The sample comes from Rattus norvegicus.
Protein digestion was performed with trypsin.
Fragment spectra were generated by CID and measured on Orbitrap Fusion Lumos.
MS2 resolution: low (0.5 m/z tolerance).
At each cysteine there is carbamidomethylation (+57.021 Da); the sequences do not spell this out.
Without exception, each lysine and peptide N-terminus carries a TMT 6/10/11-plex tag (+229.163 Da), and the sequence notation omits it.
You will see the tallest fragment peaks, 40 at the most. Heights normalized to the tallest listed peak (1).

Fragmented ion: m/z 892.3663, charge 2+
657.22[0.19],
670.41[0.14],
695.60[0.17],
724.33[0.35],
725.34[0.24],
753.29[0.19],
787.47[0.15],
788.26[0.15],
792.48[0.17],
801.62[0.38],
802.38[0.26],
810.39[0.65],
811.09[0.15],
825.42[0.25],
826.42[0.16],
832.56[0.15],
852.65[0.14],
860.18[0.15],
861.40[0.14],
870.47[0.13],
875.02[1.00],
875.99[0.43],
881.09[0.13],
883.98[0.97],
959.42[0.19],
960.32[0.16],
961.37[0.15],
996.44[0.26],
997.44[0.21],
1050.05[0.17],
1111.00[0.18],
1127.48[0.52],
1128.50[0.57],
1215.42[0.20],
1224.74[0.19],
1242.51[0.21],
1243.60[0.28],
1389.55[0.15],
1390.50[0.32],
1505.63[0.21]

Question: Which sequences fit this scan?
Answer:
1. YSDETGNMDFDNF (confidence 0.99)

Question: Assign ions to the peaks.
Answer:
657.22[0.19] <y5>,
670.41[0.14] <unassigned>,
695.60[0.17] <unassigned>,
724.33[0.35] <b4>,
725.34[0.24] <unassigned>,
753.29[0.19] <unassigned>,
787.47[0.15] <unassigned>,
788.26[0.15] <y6>,
792.48[0.17] <unassigned>,
801.62[0.38] <unassigned>,
802.38[0.26] <unassigned>,
810.39[0.65] <unassigned>,
811.09[0.15] <unassigned>,
825.42[0.25] <b5>,
826.42[0.16] <b5 isotope>,
832.56[0.15] <unassigned>,
852.65[0.14] <unassigned>,
860.18[0.15] <unassigned>,
861.40[0.14] <unassigned>,
870.47[0.13] <unassigned>,
875.02[1.00] <unassigned>,
875.99[0.43] <unassigned>,
881.09[0.13] <unassigned>,
883.98[0.97] <unassigned>,
959.42[0.19] <y8>,
960.32[0.16] <unassigned>,
961.37[0.15] <unassigned>,
996.44[0.26] <b7>,
997.44[0.21] <unassigned>,
1050.05[0.17] <unassigned>,
1111.00[0.18] <unassigned>,
1127.48[0.52] <b8>,
1128.50[0.57] <unassigned>,
1215.42[0.20] <unassigned>,
1224.74[0.19] <unassigned>,
1242.51[0.21] <b9>,
1243.60[0.28] <unassigned>,
1389.55[0.15] <b10>,
1390.50[0.32] <unassigned>,
1505.63[0.21] <unassigned>